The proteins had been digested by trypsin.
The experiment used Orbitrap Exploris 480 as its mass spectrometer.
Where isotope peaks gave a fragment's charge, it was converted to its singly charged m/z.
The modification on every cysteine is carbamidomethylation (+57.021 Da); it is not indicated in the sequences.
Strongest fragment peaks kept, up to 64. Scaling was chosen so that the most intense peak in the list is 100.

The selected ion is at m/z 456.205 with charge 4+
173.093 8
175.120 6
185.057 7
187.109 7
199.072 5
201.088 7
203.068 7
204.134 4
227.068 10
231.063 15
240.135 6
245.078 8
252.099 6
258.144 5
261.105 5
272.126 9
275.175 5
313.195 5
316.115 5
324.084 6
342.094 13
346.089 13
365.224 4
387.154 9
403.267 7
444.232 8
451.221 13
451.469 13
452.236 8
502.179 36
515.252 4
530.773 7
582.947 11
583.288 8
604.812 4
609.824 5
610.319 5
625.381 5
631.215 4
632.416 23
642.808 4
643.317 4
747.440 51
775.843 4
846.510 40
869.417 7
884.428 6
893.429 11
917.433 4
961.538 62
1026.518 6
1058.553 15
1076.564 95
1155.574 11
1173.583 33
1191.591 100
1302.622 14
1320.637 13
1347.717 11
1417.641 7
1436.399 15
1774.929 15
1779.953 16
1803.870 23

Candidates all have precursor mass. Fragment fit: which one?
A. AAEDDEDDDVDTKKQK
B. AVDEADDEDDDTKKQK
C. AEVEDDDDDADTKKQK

A, AAEDDEDDDVDTKKQK. In terms of matched b and y ions, the counts are 13 for A, 4 for B and 5 for C.

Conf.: secure
Annotation:
ion	m/z
internal-AE-CO	173.093
internal-AE	201.088
internal-DD-CO	203.068
internal-ED-H2O	227.068
internal-DD	231.063
internal-ED	245.078
y2-NH3	258.144
b3	272.126
y2	275.175
internal-AED	316.115
internal-DDD	346.089
b4	387.154
y3	403.267
b5	502.179
y5	632.416
y6	747.440
y13^2+	775.843
y7	846.510
y8	961.538
y9-H2O	1058.553
y9	1076.564
y10-H2O	1173.583
y10	1191.591
y11-H2O	1302.622
y11	1320.637
y12-H2O	1417.641